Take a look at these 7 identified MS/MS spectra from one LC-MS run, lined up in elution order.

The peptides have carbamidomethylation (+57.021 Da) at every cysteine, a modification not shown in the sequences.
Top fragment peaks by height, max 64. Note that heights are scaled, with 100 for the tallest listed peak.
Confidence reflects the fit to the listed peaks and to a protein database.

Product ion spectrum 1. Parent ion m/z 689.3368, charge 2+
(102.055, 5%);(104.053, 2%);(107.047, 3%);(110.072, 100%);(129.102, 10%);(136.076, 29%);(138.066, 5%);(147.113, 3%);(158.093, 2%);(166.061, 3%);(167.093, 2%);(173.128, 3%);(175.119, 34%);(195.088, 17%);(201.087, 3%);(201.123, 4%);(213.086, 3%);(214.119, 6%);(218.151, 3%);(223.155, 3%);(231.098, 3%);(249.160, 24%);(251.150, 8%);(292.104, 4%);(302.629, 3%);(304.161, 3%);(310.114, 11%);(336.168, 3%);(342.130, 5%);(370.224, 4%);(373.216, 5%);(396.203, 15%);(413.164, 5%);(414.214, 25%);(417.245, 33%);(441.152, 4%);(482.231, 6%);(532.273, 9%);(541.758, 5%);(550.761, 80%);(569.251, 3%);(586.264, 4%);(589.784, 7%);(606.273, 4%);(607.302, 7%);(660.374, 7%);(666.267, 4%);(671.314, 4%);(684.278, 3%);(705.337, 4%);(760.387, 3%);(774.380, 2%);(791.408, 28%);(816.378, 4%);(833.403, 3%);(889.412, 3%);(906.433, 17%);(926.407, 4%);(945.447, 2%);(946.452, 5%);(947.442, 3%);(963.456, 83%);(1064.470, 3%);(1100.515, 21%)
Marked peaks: imm E at 102.055, imm M at 104.053, imm H at 110.072, imm Y at 136.076, y1-NH3 at 158.093, internal HG-CO at 167.093, y1 at 175.119, internal HG at 195.088, internal LH-CO at 223.155, a2 at 249.160, internal LH at 251.150, y2 at 304.161, internal HGD at 310.114, y6(2+) at 396.203, b3 at 414.214, y3 at 417.245, internal HGDM at 441.152, y8(2+) at 482.231, y4 at 532.273, y9-H2O(2+) at 541.758, y9(2+) at 550.761, b5 at 586.264, y10(2+) at 607.302, y5 at 660.374, y6-NH3 at 774.380, y6 at 791.408, y7-NH3 at 889.412, y7 at 906.433, y8-H2O at 945.447, y8-H2O 13C at 946.452, y8 at 963.456, y9 at 1100.515
Top hit: YLHGDMKDLER selected as M+1 (0.99)

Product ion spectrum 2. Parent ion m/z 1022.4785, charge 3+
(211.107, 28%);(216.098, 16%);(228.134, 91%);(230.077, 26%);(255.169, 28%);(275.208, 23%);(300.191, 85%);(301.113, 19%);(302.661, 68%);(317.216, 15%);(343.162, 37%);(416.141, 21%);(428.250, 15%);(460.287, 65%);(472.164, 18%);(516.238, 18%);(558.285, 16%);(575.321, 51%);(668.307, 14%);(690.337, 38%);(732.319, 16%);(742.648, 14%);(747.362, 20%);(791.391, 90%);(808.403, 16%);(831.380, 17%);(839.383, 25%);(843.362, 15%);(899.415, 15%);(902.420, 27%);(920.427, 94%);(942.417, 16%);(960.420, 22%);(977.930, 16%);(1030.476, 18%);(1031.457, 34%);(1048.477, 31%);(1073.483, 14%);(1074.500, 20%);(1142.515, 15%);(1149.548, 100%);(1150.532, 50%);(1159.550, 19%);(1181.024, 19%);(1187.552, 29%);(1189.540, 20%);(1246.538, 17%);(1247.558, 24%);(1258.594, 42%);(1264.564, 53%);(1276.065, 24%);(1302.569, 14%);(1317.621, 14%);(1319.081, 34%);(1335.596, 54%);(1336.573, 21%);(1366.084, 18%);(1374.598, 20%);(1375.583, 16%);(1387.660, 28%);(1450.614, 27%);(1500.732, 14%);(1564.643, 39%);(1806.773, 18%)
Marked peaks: internal QS at 216.098, internal VQ at 228.134, internal ND at 230.077, y2 at 275.208, b3 at 300.191, internal NDA at 301.113, internal NVE at 343.162, internal NDAD at 416.141, b4 at 428.250, y4 at 460.287, y9-NH3(2+) at 516.238, y5-NH3 at 558.285, y5 at 575.321, y12(2+) at 668.307, y6 at 690.337, y7 at 791.391, y15(2+) at 839.383, b9-H2O at 899.415, y8-H2O at 902.420, y8 at 920.427, y9-H2O at 1030.476, y9-NH3 at 1031.457, y9 at 1048.477, y19(2+) at 1074.500, b11-NH3 at 1142.515, y10 at 1149.548, b11 at 1159.550, y21-NH3(2+) at 1181.024, y21(2+) at 1189.540, y11-H2O at 1246.538, y11-NH3 at 1247.558, y11 at 1264.564, y24(2+) at 1319.081, y12 at 1335.596, y25-NH3(2+) at 1374.598, b13 at 1387.660, y13 at 1450.614, b14 at 1500.732, y14 at 1564.643, y16 at 1806.773
Top hit: SLVQSGDTEKNVELNDADTQETDDNAKK selected as M+1 (0.99)

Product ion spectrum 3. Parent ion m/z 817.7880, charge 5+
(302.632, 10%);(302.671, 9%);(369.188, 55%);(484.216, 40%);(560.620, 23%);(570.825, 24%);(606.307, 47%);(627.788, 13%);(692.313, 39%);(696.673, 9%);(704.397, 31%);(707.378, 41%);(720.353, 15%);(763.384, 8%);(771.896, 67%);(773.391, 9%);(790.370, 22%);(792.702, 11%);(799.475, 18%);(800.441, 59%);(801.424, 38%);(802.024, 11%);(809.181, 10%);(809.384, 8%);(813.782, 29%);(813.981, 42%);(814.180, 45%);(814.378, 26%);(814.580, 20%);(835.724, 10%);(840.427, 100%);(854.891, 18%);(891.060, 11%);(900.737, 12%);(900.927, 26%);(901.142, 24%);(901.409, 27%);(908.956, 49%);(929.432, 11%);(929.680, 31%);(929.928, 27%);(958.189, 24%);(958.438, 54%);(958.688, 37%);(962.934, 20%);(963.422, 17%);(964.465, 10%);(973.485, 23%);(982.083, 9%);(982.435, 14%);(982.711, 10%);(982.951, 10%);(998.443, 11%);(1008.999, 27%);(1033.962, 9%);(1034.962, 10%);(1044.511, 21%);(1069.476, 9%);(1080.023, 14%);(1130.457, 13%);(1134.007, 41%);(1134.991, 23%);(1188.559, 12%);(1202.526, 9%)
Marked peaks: b3 at 369.188, b4 at 484.216, y15(3+) at 560.620, y10(2+) at 570.825, y16(3+) at 606.307, b11(2+) at 627.788, b12(2+) at 692.313, y19(3+) at 696.673, y13(2+) at 707.378, y20(3+) at 720.353, y21(3+) at 763.384, y14(2+) at 771.896, b14(2+) at 790.370, y7 at 800.441, b22(3+) at 802.024, p-H2O(5+) at 813.782, p-NH3(5+) at 813.981, p-NH3(5+) 13C at 814.180, p-NH3(5+) 13C2 at 814.378, p-NH3(5+) 13C3 at 814.580, y15(2+) at 840.427, b15(2+) at 854.891, y16(2+) at 908.956, b17(2+) at 962.934, y17-H2O(2+) at 964.465, y17(2+) at 973.485, b18(2+) at 998.443, y18(2+) at 1008.999, b19(2+) at 1033.962, y19(2+) at 1044.511, b20(2+) at 1069.476, y20(2+) at 1080.023, b21(2+) at 1134.007, b22(2+) at 1202.526
Top hit: RPN(deam)DVGEREAEEPVESEAAAEHHESGEAIRPAEVTQR selected as M+2 (0.90)

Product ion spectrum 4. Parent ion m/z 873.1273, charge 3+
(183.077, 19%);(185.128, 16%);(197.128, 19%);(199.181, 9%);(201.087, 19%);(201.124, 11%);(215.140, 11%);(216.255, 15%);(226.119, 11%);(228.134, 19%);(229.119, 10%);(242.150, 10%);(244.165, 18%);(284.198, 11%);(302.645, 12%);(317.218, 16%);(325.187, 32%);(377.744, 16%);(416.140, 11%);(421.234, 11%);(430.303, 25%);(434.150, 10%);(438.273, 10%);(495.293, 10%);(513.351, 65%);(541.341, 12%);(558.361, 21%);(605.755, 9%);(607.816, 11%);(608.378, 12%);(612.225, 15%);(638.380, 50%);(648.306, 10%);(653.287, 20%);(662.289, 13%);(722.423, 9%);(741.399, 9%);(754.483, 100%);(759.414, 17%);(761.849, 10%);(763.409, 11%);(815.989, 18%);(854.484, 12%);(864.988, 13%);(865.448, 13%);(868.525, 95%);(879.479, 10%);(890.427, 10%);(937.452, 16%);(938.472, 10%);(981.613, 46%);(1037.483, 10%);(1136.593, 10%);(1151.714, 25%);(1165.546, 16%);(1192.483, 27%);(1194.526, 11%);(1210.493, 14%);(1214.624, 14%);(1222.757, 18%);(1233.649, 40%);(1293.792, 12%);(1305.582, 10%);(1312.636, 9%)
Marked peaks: b2-H2O at 183.077, internal IA at 185.128, internal PV at 197.128, b2 at 201.087, internal NI at 228.134, internal QL at 242.150, internal GLI at 284.198, y3 at 317.218, internal INP at 325.187, y7(2+) at 377.744, y4 at 430.303, internal LINP at 438.273, internal PVQLG at 495.293, y5-NH3 at 541.341, y5 at 558.361, b11(2+) at 605.755, internal PVQLGI at 608.378, b6-H2O at 612.225, b12-H2O(2+) at 653.287, b12(2+) at 662.289, y7 at 754.483, b15(2+) at 761.849, y8 at 868.525, y9 at 981.613, y11 at 1151.714, b11-H2O at 1192.483, b11 at 1210.493, y12 at 1222.757, y13 at 1293.792, b12-H2O at 1305.582
Top hit: EAEDNAELHSNIAAGLINPVQLGIK selected as M+1 (0.99)

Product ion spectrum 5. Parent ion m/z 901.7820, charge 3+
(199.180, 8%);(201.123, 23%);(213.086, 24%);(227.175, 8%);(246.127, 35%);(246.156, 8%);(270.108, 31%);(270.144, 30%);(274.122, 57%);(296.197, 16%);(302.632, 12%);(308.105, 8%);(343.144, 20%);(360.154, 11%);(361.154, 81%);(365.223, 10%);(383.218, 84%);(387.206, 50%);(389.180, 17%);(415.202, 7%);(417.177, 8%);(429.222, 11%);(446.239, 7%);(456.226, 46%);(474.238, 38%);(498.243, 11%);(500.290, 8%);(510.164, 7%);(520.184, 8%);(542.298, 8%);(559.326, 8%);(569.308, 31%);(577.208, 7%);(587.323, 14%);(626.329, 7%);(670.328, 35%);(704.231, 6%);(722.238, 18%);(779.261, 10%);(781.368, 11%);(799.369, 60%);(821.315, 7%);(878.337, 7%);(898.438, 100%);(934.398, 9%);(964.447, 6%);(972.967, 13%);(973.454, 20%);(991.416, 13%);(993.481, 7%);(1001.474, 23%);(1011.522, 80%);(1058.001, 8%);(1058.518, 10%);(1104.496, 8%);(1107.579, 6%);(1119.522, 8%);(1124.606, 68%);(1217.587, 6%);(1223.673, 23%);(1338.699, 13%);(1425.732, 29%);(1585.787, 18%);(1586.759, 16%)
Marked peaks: internal LL-CO at 199.180, b2 at 201.123, internal PD at 213.086, internal LL at 227.175, internal IC-CO at 246.127, y2 at 246.156, internal GPD at 270.108, internal IC at 274.122, internal FC at 308.105, b3-H2O at 343.144, internal PDF at 360.154, b3 at 361.154, y3 at 383.218, internal ICL at 387.206, internal GPDF at 417.177, b4-H2O at 456.226, b4 at 474.238, y4 at 498.243, internal ICLL at 500.290, internal DFCS at 510.164, internal PDFC at 520.184, a5 at 559.326, b5-H2O at 569.308, b5 at 587.323, y6 at 670.328, y7 at 799.369, y8 at 898.438, y17-NH3(2+) at 964.447, y17(2+) at 972.967, y18(2+) at 1001.474, y9 at 1011.522, y10-NH3 at 1107.579, y10 at 1124.606, y11 at 1223.673, y12 at 1338.699, y13 at 1425.732
Top hit: SICLLLGPDFCSDVLIVETADHAR selected as M+2 (0.99)

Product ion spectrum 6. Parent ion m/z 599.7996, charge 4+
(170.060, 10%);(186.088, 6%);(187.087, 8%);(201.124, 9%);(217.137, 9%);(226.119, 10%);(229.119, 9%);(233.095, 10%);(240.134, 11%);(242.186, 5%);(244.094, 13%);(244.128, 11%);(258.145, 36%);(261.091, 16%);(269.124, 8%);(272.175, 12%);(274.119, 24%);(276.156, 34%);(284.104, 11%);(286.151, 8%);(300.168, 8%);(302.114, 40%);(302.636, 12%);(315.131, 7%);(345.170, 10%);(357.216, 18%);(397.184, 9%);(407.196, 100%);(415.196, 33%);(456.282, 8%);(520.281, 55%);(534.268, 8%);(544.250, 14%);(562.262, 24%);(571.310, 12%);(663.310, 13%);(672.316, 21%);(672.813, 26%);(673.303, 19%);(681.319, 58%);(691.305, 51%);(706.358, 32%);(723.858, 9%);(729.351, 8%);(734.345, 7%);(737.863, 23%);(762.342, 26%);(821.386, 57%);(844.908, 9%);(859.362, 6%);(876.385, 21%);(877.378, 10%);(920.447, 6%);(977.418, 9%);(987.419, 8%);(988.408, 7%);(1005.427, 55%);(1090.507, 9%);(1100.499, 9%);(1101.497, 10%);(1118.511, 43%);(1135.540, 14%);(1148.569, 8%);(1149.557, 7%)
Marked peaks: internal AN at 186.088, internal DL-CO at 201.124, internal DL at 229.119, internal ME-CO at 233.095, internal IK at 242.186, internal NE at 244.094, internal KD at 244.128, y2-H2O at 258.145, internal ME at 261.091, b2-NH3 at 269.124, internal WI-CO at 272.175, internal DW-CO at 274.119, y2 at 276.156, b2 at 286.151, internal WI at 300.168, internal DW at 302.114, internal EAN at 315.131, y5-NH3(2+) at 345.170, internal IKD at 357.216, b3-H2O at 397.184, y3 at 407.196, b3 at 415.196, internal KDLV at 456.282, y4 at 520.281, a4 at 534.268, b4-H2O at 544.250, b4 at 562.262, a5 at 663.310, b11-H2O(2+) at 672.316, b11-NH3(2+) at 672.813, b11(2+) at 681.319, b5 at 691.305, y5 at 706.358, b12-NH3(2+) at 729.351, a6 at 734.345, b12(2+) at 737.863, b6 at 762.342, y6 at 821.386, b14(2+) at 844.908, b7-NH3 at 859.362, b7 at 876.385, y7 at 920.447, b8-H2O at 987.419, b8-NH3 at 988.408, b8 at 1005.427, b9-H2O at 1100.499, b9-H2O 13C at 1101.497, b9 at 1118.511, y9 at 1148.569
Top hit: EREFEANEIKDLVDWIMEK selected as M+2 (0.99)

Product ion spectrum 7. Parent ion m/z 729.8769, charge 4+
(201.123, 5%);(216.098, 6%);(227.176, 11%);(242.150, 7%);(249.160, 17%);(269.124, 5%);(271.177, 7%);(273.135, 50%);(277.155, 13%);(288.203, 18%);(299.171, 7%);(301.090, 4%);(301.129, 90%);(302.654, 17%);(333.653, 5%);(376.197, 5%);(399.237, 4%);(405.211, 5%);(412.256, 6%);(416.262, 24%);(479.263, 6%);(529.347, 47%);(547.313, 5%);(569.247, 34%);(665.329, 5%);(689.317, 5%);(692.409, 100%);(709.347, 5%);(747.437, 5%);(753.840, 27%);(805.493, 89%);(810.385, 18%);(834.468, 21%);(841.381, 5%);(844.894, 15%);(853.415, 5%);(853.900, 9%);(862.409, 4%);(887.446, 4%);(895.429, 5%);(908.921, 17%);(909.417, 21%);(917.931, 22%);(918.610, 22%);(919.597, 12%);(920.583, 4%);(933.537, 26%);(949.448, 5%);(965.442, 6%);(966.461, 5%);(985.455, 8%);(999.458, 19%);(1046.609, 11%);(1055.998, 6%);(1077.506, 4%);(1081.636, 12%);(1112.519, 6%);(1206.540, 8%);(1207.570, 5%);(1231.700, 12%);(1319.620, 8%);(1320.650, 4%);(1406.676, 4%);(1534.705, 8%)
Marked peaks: internal IS at 201.123, internal SQ at 216.098, internal LL at 227.176, internal LQ at 242.150, internal YL-CO at 249.160, internal PGN at 269.124, y2-NH3 at 271.177, a2 at 273.135, internal YL at 277.155, y2 at 288.203, b2 at 301.129, b6(2+) at 333.653, y3-NH3 at 399.237, internal QYL at 405.211, y3 at 416.262, internal PGNPI at 479.263, y4 at 529.347, b5 at 569.247, b12(2+) at 689.317, y5 at 692.409, b13(2+) at 753.840, y6 at 805.493, b14(2+) at 810.385, b15-H2O(2+) at 844.894, b15(2+) at 853.900, b16-H2O(2+) at 908.921, b16-NH3(2+) at 909.417, b16(2+) at 917.931, b9 at 965.442, b17(2+) at 999.458, b18(2+) at 1055.998, y8 at 1081.636, b10 at 1112.519
Top hit: HYPGNPIADFHQEISQYLLYLQIR selected as M+1 (0.99)

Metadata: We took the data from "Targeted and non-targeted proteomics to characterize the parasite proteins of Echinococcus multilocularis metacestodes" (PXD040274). The sample is from Echinococcus multilocularis. Vesicle tissue lysed in 8 M urea, reduced, alkylated, short SDS-PAGE, lane cut into five slices, in-gel trypsin digestion; nanoLC C18 40-min gradient on Q Exactive, data-dependent top-10 label-free acquisition. Experimental condition: material: metacestode vesicle tissue; method: nanoLC C18, Q Exactive, data-dependent label-free. Digestion protease: trypsin. Fragmentation used: HCD.